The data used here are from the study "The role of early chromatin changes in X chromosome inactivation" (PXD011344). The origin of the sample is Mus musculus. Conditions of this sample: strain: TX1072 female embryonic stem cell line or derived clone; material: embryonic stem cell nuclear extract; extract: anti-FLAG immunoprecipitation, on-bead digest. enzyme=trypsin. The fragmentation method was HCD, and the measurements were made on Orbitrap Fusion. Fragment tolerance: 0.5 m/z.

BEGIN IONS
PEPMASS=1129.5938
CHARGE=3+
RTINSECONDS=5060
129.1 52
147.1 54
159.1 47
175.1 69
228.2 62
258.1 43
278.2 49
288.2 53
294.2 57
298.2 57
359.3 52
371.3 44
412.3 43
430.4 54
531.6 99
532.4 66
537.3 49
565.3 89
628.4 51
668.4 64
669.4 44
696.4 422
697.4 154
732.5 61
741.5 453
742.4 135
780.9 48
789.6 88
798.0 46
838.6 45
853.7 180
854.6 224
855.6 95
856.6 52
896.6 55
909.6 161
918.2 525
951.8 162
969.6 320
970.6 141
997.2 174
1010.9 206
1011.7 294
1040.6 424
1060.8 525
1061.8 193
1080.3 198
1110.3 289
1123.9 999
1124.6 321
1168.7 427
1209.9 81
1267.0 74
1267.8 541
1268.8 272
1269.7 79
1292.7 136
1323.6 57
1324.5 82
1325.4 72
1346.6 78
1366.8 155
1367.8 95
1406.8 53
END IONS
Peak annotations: 175.1 = y(1) +R, 288.2 = y(2) +I, 359.3 = y(3) +A, 430.4 = y(4) +A, 741.5 = y(7) +PLT, 371.3 = y(7)++, 854.6 = y(8) +L, 969.6 = y(9) +D, 1040.6 = y(10) +A, 1168.7 = y(11) +Q, 1267.8 = y(12) +V, 1366.8 = y(13) +V, 294.2 = b(2) +RH, 565.3 = b(5) +SLA, 696.4 = b(6) +M, 1292.7 = b(12), 1406.8 = b(13) +N, 732.5 = b(14)++ +G, 789.6 = b(15)++ +N, 853.7 = b(16)++ +Q, 918.2 = b(17)++ +E, 1010.9 = b(18)++ +W, 1060.8 = b(19)++ +V, 1110.3 = b(20)++ +V, 1209.9 = b(22)++ +QA, 412.3 = y(4)-H2O, 896.6 = y(16)-H2O++, 129.1 = a(1), 668.4 = a(6), 1123.9 = precursor-H2O+++, 159.1 = Imm-W, 697.4 = b(6) isotope, 742.4 = y(7) isotope, 855.6 = y(8) isotope, 970.6 = y(9) isotope, 1268.8 = y(12) isotope, 1367.8 = y(13) isotope
Likeliest peptide: RHSLAMPGETVLNGNQEWVVQADLPLTAAIR
Certainty: almost certain, 99%
Modified residues: none
Theoretical neutral mass: 3385.7565 Da
Precursor error: +0.9 ppm
Share of listed intensity explained: 74%
Cleavages seen: 20 of 30
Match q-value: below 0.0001
Protein: Kazrin (Kazn, Q69ZS8)
Taxon: Mus musculus
Order not fixed by the main ion series: R1-H2, S3-A5, P7-L12, P25-T27